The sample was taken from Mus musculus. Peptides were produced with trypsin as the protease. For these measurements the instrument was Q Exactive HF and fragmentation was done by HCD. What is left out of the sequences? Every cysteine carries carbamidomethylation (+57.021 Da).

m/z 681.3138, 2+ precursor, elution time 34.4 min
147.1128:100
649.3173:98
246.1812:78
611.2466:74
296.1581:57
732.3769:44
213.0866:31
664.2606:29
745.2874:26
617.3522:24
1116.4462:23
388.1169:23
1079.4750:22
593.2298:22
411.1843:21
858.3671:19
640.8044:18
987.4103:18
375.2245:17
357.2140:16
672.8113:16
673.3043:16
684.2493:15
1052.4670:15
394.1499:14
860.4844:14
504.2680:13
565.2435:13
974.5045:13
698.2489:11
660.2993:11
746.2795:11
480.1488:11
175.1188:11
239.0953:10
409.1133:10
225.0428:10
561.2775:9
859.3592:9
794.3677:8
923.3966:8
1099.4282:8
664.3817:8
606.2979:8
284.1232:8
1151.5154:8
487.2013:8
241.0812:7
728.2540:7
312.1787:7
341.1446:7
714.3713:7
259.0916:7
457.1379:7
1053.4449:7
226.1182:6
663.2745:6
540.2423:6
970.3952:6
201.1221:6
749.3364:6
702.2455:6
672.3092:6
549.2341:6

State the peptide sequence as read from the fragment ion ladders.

For the precursor at m/z 681.3138 in charge state 2+, the neutral mass is 1360.613 Da.

From a start of water plus a proton (19.018), the y ions read from the C-terminal end:
y1 147.1128: +128.0950 = K
y2 246.1812: +99.0684 = V
y3 375.2245: +129.0433 = E
y4 504.2680: +129.0435 = E
y5 617.3522: +113.0842 = L/I
y6 732.3769: +115.0247 = D
y7 860.4844: +128.1075 = K
Step from the final y ion to the whole peptide (MH+): 501.14 = a gap of unknown composition

b ions in order from the N-terminus, measured from a proton (1.007):
b? 241.0812: +240.0739 = a gap of unknown composition
b? 388.1169: +147.0357 = M(+15.99)
b? 745.2874: +357.1705 = a gap of unknown composition
b? 858.3671: +113.0797 = L/I
b? 987.4103: +129.0432 = E
b? 1116.4462: +129.0359 = E
From the final b ion to the full peptide (MH+, water subtracted): 227.16 = a gap that may be K + V (this step gives no order)

From b 388.1169, y 860.4844 and the neutral mass: 114.03 = N

These steps get as far as (240.0739 Da)M(ox)NKDLEEVK, leaving the gaps open. I and L are not distinguished.

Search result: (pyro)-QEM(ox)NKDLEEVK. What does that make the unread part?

240.0739 Da is (pyro)-QE, whose residues add up to 240.075.
The whole peptide comes to 1360.618 Da, against 1360.613 measured.

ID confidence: 99%
Matched peaks:
y1 147.1128
precursor-CH4SO++ 649.3173
y2 246.1812
y6 732.3769
a2 213.0866
b6 745.2874
y5 617.3522
b9 1116.4462
b3 388.1169
b7 858.3671
b8 987.4103
y3 375.2245
y3-H2O 357.2140
precursor-NH3++ 672.8113
y7 860.4844
y4 504.2680
y8 974.5045
y9++ 561.2775
b7-CH4SO 794.3677
b9-NH3 1099.4282
b10-CH4SO 1151.5154
internal DLEE 487.2013
b2 241.0812
b6-NH3 728.2540
y6-H2O 714.3713
internal EE 259.0916
b8-NH3 970.3952
precursor-H2O++ 672.3092